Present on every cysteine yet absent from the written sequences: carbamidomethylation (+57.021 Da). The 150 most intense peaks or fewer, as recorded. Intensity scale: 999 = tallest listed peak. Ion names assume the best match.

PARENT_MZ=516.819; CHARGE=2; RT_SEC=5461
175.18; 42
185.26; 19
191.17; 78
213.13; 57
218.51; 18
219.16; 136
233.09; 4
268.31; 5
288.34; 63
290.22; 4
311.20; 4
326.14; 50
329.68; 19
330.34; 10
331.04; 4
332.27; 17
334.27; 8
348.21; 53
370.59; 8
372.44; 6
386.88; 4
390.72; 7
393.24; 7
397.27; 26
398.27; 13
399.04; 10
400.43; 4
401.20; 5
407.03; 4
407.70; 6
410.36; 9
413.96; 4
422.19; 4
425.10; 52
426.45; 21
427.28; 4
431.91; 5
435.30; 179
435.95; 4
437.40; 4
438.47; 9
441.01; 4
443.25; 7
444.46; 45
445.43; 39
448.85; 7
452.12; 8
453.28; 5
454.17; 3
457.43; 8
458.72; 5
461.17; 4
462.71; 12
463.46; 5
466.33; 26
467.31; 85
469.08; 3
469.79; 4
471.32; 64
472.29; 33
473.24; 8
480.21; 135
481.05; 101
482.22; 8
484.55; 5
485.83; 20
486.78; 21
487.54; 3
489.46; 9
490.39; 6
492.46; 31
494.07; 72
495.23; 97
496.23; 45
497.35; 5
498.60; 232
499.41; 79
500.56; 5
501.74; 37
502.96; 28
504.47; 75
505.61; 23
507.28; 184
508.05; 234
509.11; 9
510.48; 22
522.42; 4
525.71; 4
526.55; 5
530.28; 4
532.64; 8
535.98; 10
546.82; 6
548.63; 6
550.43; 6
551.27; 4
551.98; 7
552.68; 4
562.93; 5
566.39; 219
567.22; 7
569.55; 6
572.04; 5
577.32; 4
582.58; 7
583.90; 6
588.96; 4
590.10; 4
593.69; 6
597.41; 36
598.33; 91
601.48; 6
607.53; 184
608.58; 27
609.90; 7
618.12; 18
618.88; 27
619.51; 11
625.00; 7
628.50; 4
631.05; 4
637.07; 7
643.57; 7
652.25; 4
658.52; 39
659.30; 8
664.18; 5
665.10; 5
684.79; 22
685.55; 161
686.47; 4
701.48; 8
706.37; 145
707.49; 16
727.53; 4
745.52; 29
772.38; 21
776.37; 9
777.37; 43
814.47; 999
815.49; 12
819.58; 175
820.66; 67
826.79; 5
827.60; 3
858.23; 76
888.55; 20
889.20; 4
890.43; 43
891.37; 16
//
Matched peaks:
| m/z | ion |
|---|---|
| 507.28 | prec-H2O(2+) |
| 607.53 | y5 |
| 435.30 | y3 |
| 819.58 | y7 |
| 706.37 | y6 |
| 820.66 | y7 M+1 |
| 288.34 | y2 |
| 213.13 | b2 |
| 175.18 | y1 |
| 597.41 | b6 |
| 608.58 | y5 M+1 |
| 707.49 | y6 M+1 |
Peptide: VLLVGDFIR picked at isotope +1
ID confidence: 0.90
Modified residues: none; Calculated monoisotopic mass: 1030.6175 Da; Intensity explained: 21%

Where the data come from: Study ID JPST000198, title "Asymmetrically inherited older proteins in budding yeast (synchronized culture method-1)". This one is from Saccharomyces cerevisiae. Recorded for this sample: material: mother cells; treatment: alpha-factor synchronization; time: one cell cycle after G1 release; fraction: fraction 11. Digestion of the proteins employed trypsin. Mass spectrometer used: LTQ Orbitrap. Fragment masses are of low resolution, good to about 0.5 m/z.